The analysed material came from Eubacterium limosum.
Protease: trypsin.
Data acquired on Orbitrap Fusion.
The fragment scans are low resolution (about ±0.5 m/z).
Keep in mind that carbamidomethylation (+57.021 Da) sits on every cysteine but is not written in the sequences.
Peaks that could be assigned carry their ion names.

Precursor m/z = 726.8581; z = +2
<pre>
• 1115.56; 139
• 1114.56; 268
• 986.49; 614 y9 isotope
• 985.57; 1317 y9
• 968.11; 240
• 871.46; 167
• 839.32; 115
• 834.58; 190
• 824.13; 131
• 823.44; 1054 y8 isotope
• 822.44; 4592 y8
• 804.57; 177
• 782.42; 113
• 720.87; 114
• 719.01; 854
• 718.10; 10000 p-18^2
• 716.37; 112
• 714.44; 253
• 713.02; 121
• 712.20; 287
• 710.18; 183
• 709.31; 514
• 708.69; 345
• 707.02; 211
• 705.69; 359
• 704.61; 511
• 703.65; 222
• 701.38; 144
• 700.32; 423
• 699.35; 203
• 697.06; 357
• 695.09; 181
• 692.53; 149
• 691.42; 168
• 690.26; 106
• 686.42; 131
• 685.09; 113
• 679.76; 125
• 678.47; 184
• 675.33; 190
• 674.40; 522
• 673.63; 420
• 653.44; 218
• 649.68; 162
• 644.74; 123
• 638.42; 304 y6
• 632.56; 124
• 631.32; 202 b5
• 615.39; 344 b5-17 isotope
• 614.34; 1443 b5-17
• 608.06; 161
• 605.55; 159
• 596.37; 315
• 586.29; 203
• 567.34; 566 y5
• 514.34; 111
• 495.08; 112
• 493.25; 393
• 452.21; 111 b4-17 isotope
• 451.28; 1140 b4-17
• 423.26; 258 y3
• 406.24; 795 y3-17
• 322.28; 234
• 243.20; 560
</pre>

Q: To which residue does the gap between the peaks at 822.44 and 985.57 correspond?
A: That is a gap of 163.13, so it matches tyrosine (Y) (residue mass 163.06).

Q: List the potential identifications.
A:
* QPLEYPSAGSTFR (prob. 99%)